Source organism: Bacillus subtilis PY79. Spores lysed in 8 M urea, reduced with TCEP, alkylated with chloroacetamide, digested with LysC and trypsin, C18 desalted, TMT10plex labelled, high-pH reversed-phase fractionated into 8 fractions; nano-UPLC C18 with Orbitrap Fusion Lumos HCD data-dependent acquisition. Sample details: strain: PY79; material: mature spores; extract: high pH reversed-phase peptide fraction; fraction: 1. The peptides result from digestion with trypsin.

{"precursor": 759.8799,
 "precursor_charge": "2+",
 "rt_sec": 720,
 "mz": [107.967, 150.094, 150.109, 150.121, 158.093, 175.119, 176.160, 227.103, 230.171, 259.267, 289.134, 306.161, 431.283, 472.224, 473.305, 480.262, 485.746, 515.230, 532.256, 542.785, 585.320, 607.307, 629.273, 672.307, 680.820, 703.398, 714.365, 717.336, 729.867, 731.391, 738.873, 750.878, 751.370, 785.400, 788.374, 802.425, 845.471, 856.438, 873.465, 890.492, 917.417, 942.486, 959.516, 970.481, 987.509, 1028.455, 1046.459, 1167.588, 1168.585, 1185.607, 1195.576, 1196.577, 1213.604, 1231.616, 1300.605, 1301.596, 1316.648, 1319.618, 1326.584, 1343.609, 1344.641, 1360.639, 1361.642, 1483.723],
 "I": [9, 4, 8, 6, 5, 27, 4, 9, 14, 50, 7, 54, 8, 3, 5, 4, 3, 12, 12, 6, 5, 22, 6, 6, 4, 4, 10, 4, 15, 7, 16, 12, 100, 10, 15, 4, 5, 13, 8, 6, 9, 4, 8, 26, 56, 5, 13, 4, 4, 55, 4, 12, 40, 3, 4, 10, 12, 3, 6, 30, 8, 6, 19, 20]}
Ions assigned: {"y1 +R": 175.119, "y2 +M": 306.161, "y4 +PE": 532.256, "y6 +AN": 717.336, "y7 +A": 788.374, "y8 +E": 917.417, "y9 +E": 1046.459, "b2 +(tmt)-SR": 473.305, "b4 +EE": 731.391, "b5 +A": 802.425, "b6 +A": 873.465, "b7 +N": 987.509, "b8++ +P": 542.785, "b9 +E": 1213.604, "b9++": 607.307, "b10 +M": 1344.641, "y1-NH3": 158.093, "y2-NH3": 289.134, "y4-NH3": 515.230, "y5-NH3": 629.273, "y9-H2O": 1028.455, "b3-NH3": 585.320, "b4-NH3": 714.365, "b5-NH3": 785.400, "b6-NH3": 856.438, "b7-NH3": 970.481, "b7-NH3++": 485.746, "b9-NH3": 1196.577, "a4": 703.398, "a6": 845.471, "a7": 959.516, "a9": 1185.607, "a10": 1316.648, "p-H2O++": 750.878, "p-NH3++": 751.370, "internal PE": 227.103, "intact tag": 230.171}
Sequence: (tmt)-SREEAANPEMR
Estimated confidence: 0.99
Chemical formula: C58[13C]4H104N19[15N]O22S; Explained intensity: 71%; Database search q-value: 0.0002; Taxon: Bacillus subtilis; Measured neutral mass: 1517.745 Da